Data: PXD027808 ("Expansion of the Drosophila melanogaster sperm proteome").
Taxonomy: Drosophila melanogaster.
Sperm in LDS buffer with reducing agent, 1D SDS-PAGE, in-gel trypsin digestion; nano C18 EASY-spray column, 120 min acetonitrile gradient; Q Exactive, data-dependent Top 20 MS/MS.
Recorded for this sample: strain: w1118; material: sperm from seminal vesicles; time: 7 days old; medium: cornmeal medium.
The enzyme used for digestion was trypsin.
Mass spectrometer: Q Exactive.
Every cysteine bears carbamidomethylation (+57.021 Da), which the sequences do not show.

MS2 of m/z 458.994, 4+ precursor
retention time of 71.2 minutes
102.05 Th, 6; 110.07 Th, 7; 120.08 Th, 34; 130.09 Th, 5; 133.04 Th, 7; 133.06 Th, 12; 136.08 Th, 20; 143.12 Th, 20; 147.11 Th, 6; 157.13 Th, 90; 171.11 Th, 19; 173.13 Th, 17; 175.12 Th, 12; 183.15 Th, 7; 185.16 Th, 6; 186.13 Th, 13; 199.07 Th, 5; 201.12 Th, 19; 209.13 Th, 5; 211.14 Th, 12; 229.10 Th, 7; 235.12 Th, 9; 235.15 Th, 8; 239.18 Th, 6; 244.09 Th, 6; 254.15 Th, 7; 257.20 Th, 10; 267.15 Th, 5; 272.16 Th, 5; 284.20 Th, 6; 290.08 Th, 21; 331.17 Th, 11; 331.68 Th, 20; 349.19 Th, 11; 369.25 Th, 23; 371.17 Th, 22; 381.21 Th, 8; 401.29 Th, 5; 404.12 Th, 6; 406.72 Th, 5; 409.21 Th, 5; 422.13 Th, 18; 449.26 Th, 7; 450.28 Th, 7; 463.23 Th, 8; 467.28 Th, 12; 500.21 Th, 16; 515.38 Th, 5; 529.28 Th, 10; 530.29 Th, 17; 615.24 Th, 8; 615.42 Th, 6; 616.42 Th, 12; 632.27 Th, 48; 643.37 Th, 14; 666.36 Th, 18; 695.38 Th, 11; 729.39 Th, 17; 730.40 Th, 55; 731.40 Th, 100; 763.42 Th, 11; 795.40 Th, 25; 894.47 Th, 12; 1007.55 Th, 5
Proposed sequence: LPHIDYSLVESEFKR - very strong
Modifications: none
Formula: C84H129N21O25
Calculated mass: 1831.9468 Da
Share of listed intensity explained: 17%
Backbone bonds with an ion: 7 of 14
Protein match: Dynein heavy chain at 62B (Dhc62B, Q7KVA7)
Residues: 1510-1524
Organism: Drosophila melanogaster
Precursor neutral mass: 1831.947 Da
Residues the ladder does not order: L1-P2, H3-S7, S11-E12, F13-K14
Assignments: 102.05 is imm(E); 110.07 is imm(H); 120.08 is imm(F); 136.08 is imm(Y); 175.12 is y1; 183.15 is a2; 211.14 is b2; 450.28 is y3; 666.36 is y5; 795.40 is y6; 894.47 is y7; 1007.55 is y8